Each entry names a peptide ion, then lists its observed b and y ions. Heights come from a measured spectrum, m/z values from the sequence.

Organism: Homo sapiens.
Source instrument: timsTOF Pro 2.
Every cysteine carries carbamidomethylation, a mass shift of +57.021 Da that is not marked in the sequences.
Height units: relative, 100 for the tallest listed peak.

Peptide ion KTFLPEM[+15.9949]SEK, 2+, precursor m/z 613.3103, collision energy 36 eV
490.302   36 [b4], 510.223   61 [y4], 736.318   66 [y6], 849.402   100 [y7], 996.471   41 [y8], 1097.518   34 [y9]

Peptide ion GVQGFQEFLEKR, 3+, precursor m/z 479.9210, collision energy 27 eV
285.156   65 [b3], 303.214   52 [y2], 342.177   64 [b4], 432.257   78 [y3], 545.341   52 [y4], 548.793   100 [y8(2+)], 577.304   45 [y9(2+)], 632.322   57 [b11(2+)], 641.333   75 [y10(2+)], 692.409   48 [y5],
821.452   91 [y6], 949.510   41 [y7]

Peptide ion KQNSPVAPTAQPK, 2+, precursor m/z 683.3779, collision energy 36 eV
372.224   54 [y3], 641.362   100 [y6], 654.357   51 [b6], 712.399   74 [y7], 725.394   86 [b7], 908.520   45 [y9], 1109.595   67 [y11], 1122.590   55 [b11]

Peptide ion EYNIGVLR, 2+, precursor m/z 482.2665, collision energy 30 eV
288.203   32 [y2], 387.271   14 [y3], 407.156   17 [b3], 444.293   21 [y4], 520.240   19 [b4], 557.377   13 [y5], 671.420   100 [y6], 676.330   20 [b6], 834.483   12 [y7]

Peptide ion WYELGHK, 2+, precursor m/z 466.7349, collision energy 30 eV
284.172   76 [y2], 341.193   70 [y3], 350.150   70 [b2], 454.277   24 [y4], 479.193   100 [b3], 583.320   82 [y5], 746.383   55 [y6]

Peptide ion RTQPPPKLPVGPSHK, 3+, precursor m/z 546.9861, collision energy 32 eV
371.204   70 [y3], 386.215   73 [b3], 459.780   60 [b8(2+)], 468.257   39 [y4], 483.267   53 [b4], 525.278   33 [y5], 578.846   54 [y11(2+)], 624.346   51 [y6], 677.373   54 [b6], 691.401   42 [y13(2+)],
721.399   100 [y7], 805.468   70 [b7], 834.483   43 [y8], 918.552   36 [b8], 962.578   18 [y9]

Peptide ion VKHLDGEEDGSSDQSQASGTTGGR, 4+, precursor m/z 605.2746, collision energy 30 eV
491.257   42 [y5], 548.279   50 [y6], 584.267   68 [b11(2+)], 627.784   100 [b12(2+)], 635.311   8 [y7], 685.297   60 [b13(2+)], 706.348   84 [y8], 749.326   91 [b14(2+)], 779.405   17 [b7]

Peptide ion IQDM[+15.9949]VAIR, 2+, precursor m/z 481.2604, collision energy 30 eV
357.177   100 [b3], 359.240   34 [y3], 458.309   32 [y4], 605.344   36 [y5], 720.371   42 [y6], 848.429   27 [y7]

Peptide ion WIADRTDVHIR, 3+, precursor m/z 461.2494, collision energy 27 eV
288.203   41 [y2], 425.262   29 [y3], 448.757   42 [y7(2+)], 524.330   35 [y4], 541.789   85 [y9(2+)], 598.331   100 [y10(2+)], 639.357   22 [y5], 740.405   41 [y6], 858.410   40 [b7], 957.479   28 [b8]